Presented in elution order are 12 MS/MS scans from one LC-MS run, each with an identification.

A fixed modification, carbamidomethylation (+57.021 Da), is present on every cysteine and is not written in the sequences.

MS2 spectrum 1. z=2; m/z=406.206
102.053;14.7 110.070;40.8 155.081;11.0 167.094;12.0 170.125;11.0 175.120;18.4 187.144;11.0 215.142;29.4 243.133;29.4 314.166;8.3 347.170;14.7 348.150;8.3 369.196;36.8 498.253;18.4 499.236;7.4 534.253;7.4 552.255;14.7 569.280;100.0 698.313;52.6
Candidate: LEAEGHR
Posterior probability: 99%
Modified residues: none
Calculated mass: 810.3984 Da
Share of listed intensity explained: 77%
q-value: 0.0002
Measured neutral mass: 810.397 Da
Identified fragments:
| m/z | ion |
|---|---|
| 175.120 | y1 |
| 369.196 | y3 |
| 569.280 | y5 |
| 698.313 | y6 |
| 243.133 | b2 |
| 314.166 | b3 |
| 552.255 | y5-NH3 |
| 215.142 | a2 |
| 102.053 | immonium E |
| 110.070 | immonium H |

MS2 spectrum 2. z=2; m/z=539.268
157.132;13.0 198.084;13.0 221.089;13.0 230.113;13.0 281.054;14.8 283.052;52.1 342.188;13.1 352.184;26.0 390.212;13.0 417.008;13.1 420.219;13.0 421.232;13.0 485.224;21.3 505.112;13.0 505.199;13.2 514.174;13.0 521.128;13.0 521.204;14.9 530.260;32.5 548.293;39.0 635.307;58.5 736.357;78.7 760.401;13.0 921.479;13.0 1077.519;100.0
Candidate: VGGQTSGASSAR
Posterior probability: 90%
Modified residues: none
Calculated mass: 1076.5210 Da
Share of listed intensity explained: 29%
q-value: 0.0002
Measured neutral mass: 1076.521 Da
Identified fragments:
| m/z | ion |
|---|---|
| 420.219 | y4 |
| 635.307 | y7 |
| 736.357 | y8 |
| 530.260 | b6 |

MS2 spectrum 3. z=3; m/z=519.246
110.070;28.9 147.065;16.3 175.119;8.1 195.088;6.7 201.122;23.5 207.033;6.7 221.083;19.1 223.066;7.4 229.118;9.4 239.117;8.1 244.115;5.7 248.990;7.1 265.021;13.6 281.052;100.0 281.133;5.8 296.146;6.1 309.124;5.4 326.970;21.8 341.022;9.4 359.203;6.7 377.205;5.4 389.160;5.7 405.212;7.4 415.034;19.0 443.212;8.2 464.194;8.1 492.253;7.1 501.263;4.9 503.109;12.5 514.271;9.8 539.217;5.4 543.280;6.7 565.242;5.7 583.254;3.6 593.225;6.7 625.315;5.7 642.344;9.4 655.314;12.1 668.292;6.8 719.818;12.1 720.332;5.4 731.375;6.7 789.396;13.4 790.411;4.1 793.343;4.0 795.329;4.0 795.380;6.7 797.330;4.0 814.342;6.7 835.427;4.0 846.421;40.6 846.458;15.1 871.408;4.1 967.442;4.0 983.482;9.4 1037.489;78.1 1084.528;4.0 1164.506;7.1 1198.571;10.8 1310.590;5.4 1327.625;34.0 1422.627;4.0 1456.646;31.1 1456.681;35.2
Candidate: VEENTHGFQHTTR
Posterior probability: 99%
Modified residues: none
Calculated mass: 1554.7175 Da
Share of listed intensity explained: 36%
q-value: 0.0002
Measured neutral mass: 1554.716 Da
Identified fragments:
| m/z | ion |
|---|---|
| 175.119 | y1 |
| 514.271 | y4 |
| 642.344 | y5 |
| 789.396 | y6 |
| 846.421 | y7 |
| 983.482 | y8 |
| 492.253 | y8 2+ |
| 1084.528 | y9 |
| 1198.571 | y10 |
| 1327.625 | y11 |
| 443.212 | y11 3+ |
| 1456.646 | y12 |
| 229.118 | b2 |
| 359.203 | y3-H2O |
| 625.315 | y5-NH3 |
| 1310.590 | y11-NH3 |
| 655.314 | y11-H2O 2+ |
| 719.818 | y12-H2O 2+ |
| 720.332 | y12-NH3 2+ |
| 201.122 | a2 |
| 110.070 | immonium H |

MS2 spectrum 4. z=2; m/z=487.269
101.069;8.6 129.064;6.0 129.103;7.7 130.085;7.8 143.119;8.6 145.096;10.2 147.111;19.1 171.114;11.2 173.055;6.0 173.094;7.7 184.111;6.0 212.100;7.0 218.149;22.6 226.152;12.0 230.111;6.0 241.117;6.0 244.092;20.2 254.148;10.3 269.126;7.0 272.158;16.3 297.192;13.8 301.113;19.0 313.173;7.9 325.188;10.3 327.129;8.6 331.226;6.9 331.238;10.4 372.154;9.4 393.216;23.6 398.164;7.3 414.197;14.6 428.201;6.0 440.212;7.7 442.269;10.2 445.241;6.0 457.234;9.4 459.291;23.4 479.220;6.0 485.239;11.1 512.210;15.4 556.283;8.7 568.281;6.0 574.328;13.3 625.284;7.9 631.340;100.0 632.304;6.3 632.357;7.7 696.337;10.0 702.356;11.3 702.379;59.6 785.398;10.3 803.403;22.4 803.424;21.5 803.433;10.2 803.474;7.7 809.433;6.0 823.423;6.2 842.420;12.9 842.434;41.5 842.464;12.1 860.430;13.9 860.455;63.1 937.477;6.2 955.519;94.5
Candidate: LGTAGDQLAK
Posterior probability: 99%
Modified residues: none
Calculated mass: 972.5240 Da
Share of listed intensity explained: 56%
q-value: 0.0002
Measured neutral mass: 972.523 Da
Identified fragments:
| m/z | ion |
|---|---|
| 147.111 | y1 |
| 218.149 | y2 |
| 331.238 | y3 |
| 459.291 | y4 |
| 574.328 | y5 |
| 631.340 | y6 |
| 702.379 | y7 |
| 803.424 | y8 |
| 860.455 | y9 |
| 171.114 | b2 |
| 272.158 | b3 |
| 129.103 | y1-H2O |
| 130.085 | y1-NH3 |
| 442.269 | y4-NH3 |
| 393.216 | y8-H2O 2+ |
| 842.434 | y9-H2O |
| 254.148 | b3-H2O |
| 325.188 | b4-H2O |
| 625.284 | b7-H2O |
| 143.119 | a2 |
| 173.055 | GD internal |
| 230.111 | GTA internal |
| 244.092 | DQ internal |
| 301.113 | GDQ internal |
| 414.197 | GDQL internal |

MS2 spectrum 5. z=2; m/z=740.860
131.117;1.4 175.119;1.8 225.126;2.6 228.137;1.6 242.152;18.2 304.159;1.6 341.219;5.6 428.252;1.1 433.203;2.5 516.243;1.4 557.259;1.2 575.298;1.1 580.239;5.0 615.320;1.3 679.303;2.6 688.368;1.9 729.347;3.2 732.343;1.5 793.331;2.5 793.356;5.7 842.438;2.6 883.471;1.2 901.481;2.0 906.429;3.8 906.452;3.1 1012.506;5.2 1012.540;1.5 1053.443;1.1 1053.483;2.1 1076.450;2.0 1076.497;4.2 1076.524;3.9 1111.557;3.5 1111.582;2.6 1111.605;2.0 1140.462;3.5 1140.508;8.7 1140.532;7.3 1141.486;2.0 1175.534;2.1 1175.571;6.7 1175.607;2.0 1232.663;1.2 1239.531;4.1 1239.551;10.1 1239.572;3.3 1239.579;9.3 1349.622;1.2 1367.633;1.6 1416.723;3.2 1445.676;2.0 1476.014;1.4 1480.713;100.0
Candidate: IQVSM(+15.99)LNVM(+15.99)EER
Posterior probability: 99%
Modified residues: oxidation on M5 and oxidation on M9
Calculated mass: 1479.7062 Da
Share of listed intensity explained: 67%
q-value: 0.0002
Measured neutral mass: 1479.705 Da
Identified fragments:
| m/z | ion |
|---|---|
| 175.119 | y1 |
| 304.159 | y2 |
| 433.203 | y3 |
| 580.239 | y4 |
| 679.303 | y5 |
| 793.356 | y6 |
| 906.429 | y7 |
| 1053.483 | y8 |
| 1140.508 | y9 |
| 1239.572 | y10 |
| 1367.633 | y11 |
| 242.152 | b2 |
| 341.219 | b3 |
| 428.252 | b4 |
| 688.368 | b6 |
| 901.481 | b8 |
| 516.243 | y4-CH4SO |
| 842.438 | y7-CH4SO |
| 1175.571 | y10-CH4SO |
| 1349.622 | y11-H2O |
| 225.126 | b2-NH3 |
| 883.471 | b8-H2O |
| 732.343 | precursor-NH3 2+ |
| 1480.713 | precursor |

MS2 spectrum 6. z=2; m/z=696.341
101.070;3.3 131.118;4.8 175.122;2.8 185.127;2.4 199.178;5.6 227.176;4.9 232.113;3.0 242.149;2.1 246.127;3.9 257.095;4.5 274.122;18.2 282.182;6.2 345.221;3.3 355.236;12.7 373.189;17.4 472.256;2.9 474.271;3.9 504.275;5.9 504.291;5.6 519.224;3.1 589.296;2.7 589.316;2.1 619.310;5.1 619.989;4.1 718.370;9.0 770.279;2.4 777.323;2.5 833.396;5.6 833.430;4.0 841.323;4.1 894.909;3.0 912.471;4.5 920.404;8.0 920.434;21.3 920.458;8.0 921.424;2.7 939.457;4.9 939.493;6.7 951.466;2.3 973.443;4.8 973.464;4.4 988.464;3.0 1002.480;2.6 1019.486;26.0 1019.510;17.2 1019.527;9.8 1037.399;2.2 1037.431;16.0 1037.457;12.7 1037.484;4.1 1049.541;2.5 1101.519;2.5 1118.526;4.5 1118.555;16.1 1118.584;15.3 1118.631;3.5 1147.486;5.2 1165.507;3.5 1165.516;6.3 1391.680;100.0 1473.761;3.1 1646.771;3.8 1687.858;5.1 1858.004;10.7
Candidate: LCVVSDVDTVER
Posterior probability: 99%
Modified residues: only the fixed ones
Calculated mass: 1390.6762 Da
Share of listed intensity explained: 45%
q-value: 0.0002
Measured neutral mass: 1390.667 Da
Identified fragments:
| m/z | ion |
|---|---|
| 175.122 | y1 |
| 504.275 | y4 |
| 619.310 | y5 |
| 718.370 | y6 |
| 833.396 | y7 |
| 920.434 | y8 |
| 1019.510 | y9 |
| 1118.555 | y10 |
| 274.122 | b2 |
| 373.189 | b3 |
| 472.256 | b4 |
| 1002.480 | y9-NH3 |
| 246.127 | a2 |
| 1391.680 | precursor |

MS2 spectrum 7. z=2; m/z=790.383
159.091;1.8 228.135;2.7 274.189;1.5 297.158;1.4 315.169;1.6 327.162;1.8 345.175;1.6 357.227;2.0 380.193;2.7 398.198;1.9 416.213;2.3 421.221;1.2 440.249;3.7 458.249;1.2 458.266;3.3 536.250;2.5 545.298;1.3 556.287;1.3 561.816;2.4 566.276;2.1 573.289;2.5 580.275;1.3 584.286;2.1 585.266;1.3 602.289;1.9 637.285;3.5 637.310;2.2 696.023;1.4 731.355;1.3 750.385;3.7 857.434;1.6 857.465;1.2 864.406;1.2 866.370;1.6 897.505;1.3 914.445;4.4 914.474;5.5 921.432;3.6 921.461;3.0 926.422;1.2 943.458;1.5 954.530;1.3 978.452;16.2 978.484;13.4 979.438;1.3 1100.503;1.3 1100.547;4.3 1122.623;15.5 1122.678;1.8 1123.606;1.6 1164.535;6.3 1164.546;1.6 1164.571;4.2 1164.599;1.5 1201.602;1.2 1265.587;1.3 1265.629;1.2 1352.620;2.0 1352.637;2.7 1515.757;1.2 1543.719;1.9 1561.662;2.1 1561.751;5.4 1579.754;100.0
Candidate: LNSTWGGNLTDM(+15.99)VR
Posterior probability: 99%
Modified residues: oxidation on M12
Calculated mass: 1578.7460 Da
Share of listed intensity explained: 58%
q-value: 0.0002
Measured neutral mass: 1578.751 Da
Identified fragments:
| m/z | ion |
|---|---|
| 274.189 | y2 |
| 421.221 | y3 |
| 536.250 | y4 |
| 637.285 | y5 |
| 750.385 | y6 |
| 921.432 | y8 |
| 978.452 | y9 |
| 1164.546 | y10 |
| 1265.587 | y11 |
| 1352.620 | y12 |
| 228.135 | b2 |
| 315.169 | b3 |
| 416.213 | b4 |
| 602.289 | b5 |
| 943.458 | b9 |
| 1100.547 | y10-CH4SO |
| 297.158 | b3-H2O |
| 398.198 | b4-H2O |
| 584.286 | b5-H2O |
| 585.266 | b5-NH3 |
| 926.422 | b9-NH3 |
| 1579.754 | precursor |
| 159.091 | immonium W |

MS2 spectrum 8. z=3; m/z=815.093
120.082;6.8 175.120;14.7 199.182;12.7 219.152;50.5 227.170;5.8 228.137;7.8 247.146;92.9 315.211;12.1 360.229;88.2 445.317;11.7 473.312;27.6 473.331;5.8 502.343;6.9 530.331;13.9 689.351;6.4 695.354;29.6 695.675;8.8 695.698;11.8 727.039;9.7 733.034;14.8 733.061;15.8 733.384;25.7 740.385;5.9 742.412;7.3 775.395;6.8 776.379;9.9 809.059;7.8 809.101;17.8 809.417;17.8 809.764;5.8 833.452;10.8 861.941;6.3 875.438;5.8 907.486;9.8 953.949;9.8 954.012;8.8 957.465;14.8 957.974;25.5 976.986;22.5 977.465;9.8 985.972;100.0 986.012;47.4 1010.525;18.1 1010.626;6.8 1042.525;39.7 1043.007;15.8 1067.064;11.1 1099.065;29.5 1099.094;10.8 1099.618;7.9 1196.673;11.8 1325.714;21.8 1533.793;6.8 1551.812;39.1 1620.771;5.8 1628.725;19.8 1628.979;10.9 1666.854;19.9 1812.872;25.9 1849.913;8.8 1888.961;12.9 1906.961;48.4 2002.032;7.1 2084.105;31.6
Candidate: FVLIGTM(+15.99)NPEEGELRPQLLDR
Posterior probability: 99%
Modified residues: oxidation on M7
Calculated mass: 2442.2577 Da
Share of listed intensity explained: 65%
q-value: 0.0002
Measured neutral mass: 2442.257 Da
Identified fragments:
| m/z | ion |
|---|---|
| 175.120 | y1 |
| 1010.626 | y8 |
| 1196.673 | y10 |
| 1325.714 | y11 |
| 1551.812 | y13 |
| 1812.872 | y15 |
| 957.465 | y16 2+ |
| 985.972 | y17 2+ |
| 1042.525 | y18 2+ |
| 695.354 | y18 3+ |
| 1099.065 | y19 2+ |
| 247.146 | b2 |
| 360.229 | b3 |
| 473.312 | b4 |
| 530.331 | b5 |
| 1533.793 | y13-H2O |
| 1906.961 | y17-CH4SO |
| 976.986 | y17-H2O 2+ |
| 977.465 | y17-NH3 2+ |
| 1010.525 | y18-CH4SO 2+ |
| 1067.064 | y19-CH4SO 2+ |
| 875.438 | b8-NH3 |
| 219.152 | a2 |
| 445.317 | a4 |
| 809.101 | precursor-H2O 3+ |
| 809.417 | precursor-NH3 3+ |
| 120.082 | immonium F |
| 957.974 | y16 2+ isotope |

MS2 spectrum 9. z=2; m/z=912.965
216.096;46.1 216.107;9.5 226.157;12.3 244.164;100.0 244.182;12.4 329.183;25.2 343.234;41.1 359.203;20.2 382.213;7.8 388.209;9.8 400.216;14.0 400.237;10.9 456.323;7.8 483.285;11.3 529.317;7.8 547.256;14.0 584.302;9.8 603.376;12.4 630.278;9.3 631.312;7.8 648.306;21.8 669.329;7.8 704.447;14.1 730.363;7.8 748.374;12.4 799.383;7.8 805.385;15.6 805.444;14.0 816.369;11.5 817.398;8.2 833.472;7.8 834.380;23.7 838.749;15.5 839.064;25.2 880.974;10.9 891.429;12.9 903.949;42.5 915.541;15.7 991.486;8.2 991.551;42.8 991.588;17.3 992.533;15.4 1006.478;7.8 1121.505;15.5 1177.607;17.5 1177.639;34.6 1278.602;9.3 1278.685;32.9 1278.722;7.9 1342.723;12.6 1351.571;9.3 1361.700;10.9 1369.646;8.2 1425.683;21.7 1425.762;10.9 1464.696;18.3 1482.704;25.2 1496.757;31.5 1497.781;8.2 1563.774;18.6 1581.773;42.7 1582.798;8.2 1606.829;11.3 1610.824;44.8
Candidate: SQLAM(+15.99)TWGTETFIVPK
Posterior probability: 99%
Modified residues: oxidation on M5
Calculated mass: 1823.9128 Da
Share of listed intensity explained: 60%
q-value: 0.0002
Measured neutral mass: 1823.915 Da
Identified fragments:
| m/z | ion |
|---|---|
| 244.164 | y2 |
| 343.234 | y3 |
| 456.323 | y4 |
| 603.376 | y5 |
| 704.447 | y6 |
| 833.472 | y7 |
| 991.551 | y9 |
| 1177.639 | y10 |
| 1278.685 | y11 |
| 1425.683 | y12 |
| 1496.757 | y13 |
| 216.096 | b2 |
| 329.183 | b3 |
| 400.216 | b4 |
| 547.256 | b5 |
| 648.306 | b6 |
| 834.380 | b7 |
| 1121.505 | b10 |
| 1482.704 | b13 |
| 1581.773 | b14 |
| 226.157 | y2-H2O |
| 382.213 | b4-H2O |
| 584.302 | b6-CH4SO |
| 816.369 | b7-H2O |
| 1464.696 | b13-H2O |
| 1563.774 | b14-H2O |
| 903.949 | precursor-H2O 2+ |

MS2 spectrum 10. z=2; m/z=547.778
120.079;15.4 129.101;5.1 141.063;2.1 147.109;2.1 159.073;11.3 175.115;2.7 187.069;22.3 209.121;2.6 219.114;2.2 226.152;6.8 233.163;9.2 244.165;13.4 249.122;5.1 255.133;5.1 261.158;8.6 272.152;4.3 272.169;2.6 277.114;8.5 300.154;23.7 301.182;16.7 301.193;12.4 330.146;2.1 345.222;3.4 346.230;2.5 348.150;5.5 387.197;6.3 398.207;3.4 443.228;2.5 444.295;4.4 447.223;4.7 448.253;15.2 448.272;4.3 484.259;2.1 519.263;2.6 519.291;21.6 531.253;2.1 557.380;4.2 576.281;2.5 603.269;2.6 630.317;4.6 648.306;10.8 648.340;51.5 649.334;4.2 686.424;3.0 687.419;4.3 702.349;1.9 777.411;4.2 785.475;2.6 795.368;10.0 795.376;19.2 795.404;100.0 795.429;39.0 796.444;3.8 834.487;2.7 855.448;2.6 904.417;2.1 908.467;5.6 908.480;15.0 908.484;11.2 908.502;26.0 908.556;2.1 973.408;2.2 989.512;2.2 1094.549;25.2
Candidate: DALFEAFGPK
Posterior probability: 99%
Modified residues: none
Calculated mass: 1093.5444 Da
Share of listed intensity explained: 59%
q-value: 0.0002
Measured neutral mass: 1093.541 Da
Identified fragments:
| m/z | ion |
|---|---|
| 244.165 | y2 |
| 301.182 | y3 |
| 448.253 | y4 |
| 519.291 | y5 |
| 648.340 | y6 |
| 795.404 | y7 |
| 398.207 | y7 2+ |
| 908.484 | y8 |
| 187.069 | b2 |
| 300.154 | b3 |
| 447.223 | b4 |
| 129.101 | y1-H2O |
| 226.152 | y2-H2O |
| 630.317 | y6-H2O |
| 159.073 | a2 |
| 1094.549 | precursor |
| 219.114 | AF internal |
| 233.163 | LF-CO internal |
| 261.158 | LF internal |
| 120.079 | immonium F |

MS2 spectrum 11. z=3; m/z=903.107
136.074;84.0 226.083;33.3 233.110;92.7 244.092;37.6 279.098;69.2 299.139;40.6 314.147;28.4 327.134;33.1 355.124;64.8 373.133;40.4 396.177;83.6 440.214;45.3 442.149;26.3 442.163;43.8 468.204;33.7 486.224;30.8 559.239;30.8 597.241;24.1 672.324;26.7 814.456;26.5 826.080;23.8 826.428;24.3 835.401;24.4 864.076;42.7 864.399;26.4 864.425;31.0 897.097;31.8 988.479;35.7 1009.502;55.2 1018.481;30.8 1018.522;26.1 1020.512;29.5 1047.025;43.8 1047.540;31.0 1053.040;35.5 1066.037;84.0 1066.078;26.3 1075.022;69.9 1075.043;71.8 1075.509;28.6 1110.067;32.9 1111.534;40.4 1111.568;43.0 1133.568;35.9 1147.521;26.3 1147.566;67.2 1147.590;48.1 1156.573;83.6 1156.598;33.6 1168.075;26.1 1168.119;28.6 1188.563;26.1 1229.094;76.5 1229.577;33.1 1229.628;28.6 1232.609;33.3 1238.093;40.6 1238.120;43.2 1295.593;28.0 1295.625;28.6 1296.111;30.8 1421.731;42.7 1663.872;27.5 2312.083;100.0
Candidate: ENEIEPVNIRPHPYEFALYYDV
Posterior probability: 90%
Modified residues: none
Calculated mass: 2706.2966 Da
Share of listed intensity explained: 59%
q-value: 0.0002
Measured neutral mass: 2706.299 Da
Identified fragments:
| m/z | ion |
|---|---|
| 233.110 | y2 |
| 396.177 | y3 |
| 559.239 | y4 |
| 672.324 | y5 |
| 835.401 | y13 2+ |
| 1047.025 | y17 2+ |
| 1111.534 | y18 2+ |
| 1168.075 | y19 2+ |
| 1232.609 | y20 2+ |
| 244.092 | b2 |
| 373.133 | b3 |
| 486.224 | b4 |
| 1018.481 | b17 2+ |
| 1075.043 | b18 2+ |
| 1156.573 | b19 2+ |
| 1238.093 | b20 2+ |
| 1295.625 | b21 2+ |
| 226.083 | b2-H2O |
| 355.124 | b3-H2O |
| 468.204 | b4-H2O |
| 597.241 | b5-H2O |
| 1020.512 | b9-H2O |
| 1009.502 | b17-H2O 2+ |
| 1066.037 | b18-H2O 2+ |
| 1147.566 | b19-H2O 2+ |
| 1229.094 | b20-H2O 2+ |
| 1229.577 | b20-NH3 2+ |
| 897.097 | precursor-H2O 3+ |
| 279.098 | YD internal |
| 299.139 | YY-CO internal |
| 327.134 | YY internal |
| 440.214 | LYY internal |
| 136.074 | immonium Y |

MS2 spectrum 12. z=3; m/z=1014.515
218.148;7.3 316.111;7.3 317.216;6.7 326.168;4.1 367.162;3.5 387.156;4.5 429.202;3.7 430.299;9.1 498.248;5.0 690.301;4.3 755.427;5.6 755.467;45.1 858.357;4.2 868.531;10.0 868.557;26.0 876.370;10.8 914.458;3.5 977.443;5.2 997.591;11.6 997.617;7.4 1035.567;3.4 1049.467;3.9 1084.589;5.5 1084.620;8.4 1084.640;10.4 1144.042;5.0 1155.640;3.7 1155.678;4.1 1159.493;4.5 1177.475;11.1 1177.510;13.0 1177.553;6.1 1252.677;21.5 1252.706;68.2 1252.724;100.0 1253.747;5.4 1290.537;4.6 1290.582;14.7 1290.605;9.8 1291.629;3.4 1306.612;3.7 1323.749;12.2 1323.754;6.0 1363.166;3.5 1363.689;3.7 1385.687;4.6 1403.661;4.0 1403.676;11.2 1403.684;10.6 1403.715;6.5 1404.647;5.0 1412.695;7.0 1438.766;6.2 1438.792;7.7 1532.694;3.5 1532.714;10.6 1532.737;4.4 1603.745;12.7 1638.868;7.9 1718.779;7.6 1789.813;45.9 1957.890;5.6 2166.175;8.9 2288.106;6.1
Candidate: ISGTDTDWTAELIEADAPASELPEVLVAK
Posterior probability: 99%
Modified residues: none
Calculated mass: 3040.5128 Da
Share of listed intensity explained: 54%
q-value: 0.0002
Measured neutral mass: 3040.523 Da
Identified fragments:
| m/z | ion |
|---|---|
| 218.148 | y2 |
| 317.216 | y3 |
| 430.299 | y4 |
| 755.467 | y7 |
| 868.557 | y8 |
| 997.591 | y9 |
| 1084.620 | y10 |
| 1155.678 | y11 |
| 1252.706 | y12 |
| 1323.754 | y13 |
| 1438.766 | y14 |
| 1638.868 | y16 |
| 2166.175 | y21 |
| 690.301 | b7 |
| 876.370 | b8 |
| 1177.510 | b11 |
| 1290.582 | b12 |
| 1403.676 | b13 |
| 1532.714 | b14 |
| 1603.745 | b15 |
| 1718.779 | b16 |
| 1789.813 | b17 |
| 1957.890 | b19 |
| 1412.695 | y27-NH3 2+ |
| 858.357 | b8-H2O |
| 1159.493 | b11-H2O |
| 316.111 | EAD internal |

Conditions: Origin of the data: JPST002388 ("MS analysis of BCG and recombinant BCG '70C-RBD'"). Experimental condition: organism: Mycobacterium bovis BCG; medium: Sauton medium; extract: SDS-PAGE gel band, in-gel trypsin digest. Protein cleavage by trypsin. Acquisition instrument: TripleTOF 5600.